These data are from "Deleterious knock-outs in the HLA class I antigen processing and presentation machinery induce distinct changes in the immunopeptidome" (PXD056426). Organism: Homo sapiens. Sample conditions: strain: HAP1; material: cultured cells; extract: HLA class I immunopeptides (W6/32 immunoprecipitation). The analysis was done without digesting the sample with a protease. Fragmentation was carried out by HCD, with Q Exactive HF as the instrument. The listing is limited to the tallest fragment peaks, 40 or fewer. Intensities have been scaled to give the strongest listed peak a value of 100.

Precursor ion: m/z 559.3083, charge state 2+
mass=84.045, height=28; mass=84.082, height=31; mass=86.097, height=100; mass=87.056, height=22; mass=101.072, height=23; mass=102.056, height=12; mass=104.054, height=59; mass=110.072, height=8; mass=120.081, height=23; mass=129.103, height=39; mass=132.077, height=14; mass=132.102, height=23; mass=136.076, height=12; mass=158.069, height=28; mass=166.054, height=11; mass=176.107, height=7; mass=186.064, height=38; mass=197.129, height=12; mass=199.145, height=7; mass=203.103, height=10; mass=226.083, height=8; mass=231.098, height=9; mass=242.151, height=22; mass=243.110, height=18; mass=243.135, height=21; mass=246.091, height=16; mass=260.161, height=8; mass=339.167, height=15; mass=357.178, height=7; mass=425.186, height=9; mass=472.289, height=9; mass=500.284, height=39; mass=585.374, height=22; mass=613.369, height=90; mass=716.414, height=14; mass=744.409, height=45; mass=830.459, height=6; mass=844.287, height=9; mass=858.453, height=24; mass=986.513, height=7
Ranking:
  RETIIMNQI (near certain, 99%)
Mods: none | Elemental formula: C47H84N14O15S | Mass error: +5.3 ppm | Matched intensity: 70% | Bonds covered: 5 of 8 | From protein: Serine/threonine-protein phosphatase 2A 65 kDa regulatory subunit A beta isoform (PPP2R1B, P30154) | Residues: 330-338 | Organism: Homo sapiens
Annotation: imm. E-H2O 84.05, imm. L/I 86.10, imm. N 87.06, imm. Q 101.07, imm. E 102.06, imm. M 104.05, y1 132.10, internal-ET-CO 203.10, internal-ET 231.10, y2-H2O 242.15, internal-NQ 243.11, y2-NH3 243.14, internal-MN 246.09, y2 260.16, y3-NH3 357.18, a4 472.29, b4 500.28, a5 585.37, b5 613.37, a6 716.41, b6 744.41, a7 830.46, b7 858.45, b8 986.51